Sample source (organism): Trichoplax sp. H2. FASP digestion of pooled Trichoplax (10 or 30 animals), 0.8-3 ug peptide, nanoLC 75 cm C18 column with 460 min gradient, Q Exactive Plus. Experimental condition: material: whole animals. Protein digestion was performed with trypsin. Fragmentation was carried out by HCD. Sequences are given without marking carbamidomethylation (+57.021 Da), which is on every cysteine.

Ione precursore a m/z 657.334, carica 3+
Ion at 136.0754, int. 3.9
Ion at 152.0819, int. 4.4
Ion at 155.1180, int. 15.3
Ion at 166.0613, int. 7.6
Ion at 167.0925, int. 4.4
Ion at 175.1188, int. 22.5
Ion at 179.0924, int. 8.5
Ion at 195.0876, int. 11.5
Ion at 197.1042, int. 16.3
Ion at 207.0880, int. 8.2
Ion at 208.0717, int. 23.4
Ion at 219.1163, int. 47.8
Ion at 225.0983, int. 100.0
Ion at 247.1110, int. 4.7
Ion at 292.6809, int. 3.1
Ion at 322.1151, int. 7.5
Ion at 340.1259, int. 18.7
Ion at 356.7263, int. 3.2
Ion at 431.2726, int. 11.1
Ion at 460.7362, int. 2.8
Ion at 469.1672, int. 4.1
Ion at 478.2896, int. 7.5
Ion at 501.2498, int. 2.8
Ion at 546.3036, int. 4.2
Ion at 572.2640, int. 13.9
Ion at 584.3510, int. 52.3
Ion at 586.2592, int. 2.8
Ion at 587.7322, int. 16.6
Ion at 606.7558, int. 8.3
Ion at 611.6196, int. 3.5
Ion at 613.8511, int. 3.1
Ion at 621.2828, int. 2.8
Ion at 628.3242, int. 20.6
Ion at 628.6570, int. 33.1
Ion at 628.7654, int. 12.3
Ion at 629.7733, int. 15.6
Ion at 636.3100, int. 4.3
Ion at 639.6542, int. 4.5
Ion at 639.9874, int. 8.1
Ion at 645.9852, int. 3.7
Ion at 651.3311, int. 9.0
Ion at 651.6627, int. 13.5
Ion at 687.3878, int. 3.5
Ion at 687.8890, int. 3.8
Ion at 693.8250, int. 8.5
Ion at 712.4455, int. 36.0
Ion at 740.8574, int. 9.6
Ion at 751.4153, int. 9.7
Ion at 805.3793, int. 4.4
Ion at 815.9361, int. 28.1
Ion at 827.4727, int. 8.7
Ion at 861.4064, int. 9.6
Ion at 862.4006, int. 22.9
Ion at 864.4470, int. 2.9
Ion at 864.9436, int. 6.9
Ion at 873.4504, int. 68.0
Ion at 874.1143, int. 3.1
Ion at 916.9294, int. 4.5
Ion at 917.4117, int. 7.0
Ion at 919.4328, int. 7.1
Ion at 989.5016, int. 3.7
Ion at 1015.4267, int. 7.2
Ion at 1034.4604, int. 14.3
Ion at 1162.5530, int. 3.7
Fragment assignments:
175.1188  y1
197.1042  a2
207.0880  b2-H2O
225.0983  b2
292.6809  y5++
322.1151  b3-H2O
340.1259  b3
356.7263  y6++
469.1672  b4
478.2896  y8++
572.2640  b9++
584.3510  y5
613.8511  y10++
628.3242  y15+++
628.6570  y15+++ isotope
629.7733  b10++
651.3311  p-H2O+++
651.6627  p-NH3+++
687.3878  y11++
687.8890  y11++ isotope
693.8250  b11++
712.4455  y6
751.4153  y12++
815.9361  y13++
827.4727  y7
864.4470  y14-H2O++
864.9436  y14-NH3++
873.4504  y14++
1015.4267  b8
Sequences that fit:
#1 SHDEQFRDKDKPAQIR: 0.99
Elemental formula: C83H132N28O28
Theoretical neutral mass: 1968.9766 Da
Share of listed intensity explained: 63%
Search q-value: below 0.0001
Precursor neutral mass: 1968.980 Da
Residues whose order the peaks leave open: R7-D8, P12-I15
Probably mixed in: M[+15.9949]VNEAEQYKAEDDKQR (3+), giving b2 247.1110, y3 431.2726, y4 546.3036, y7 861.4064, y8 989.5016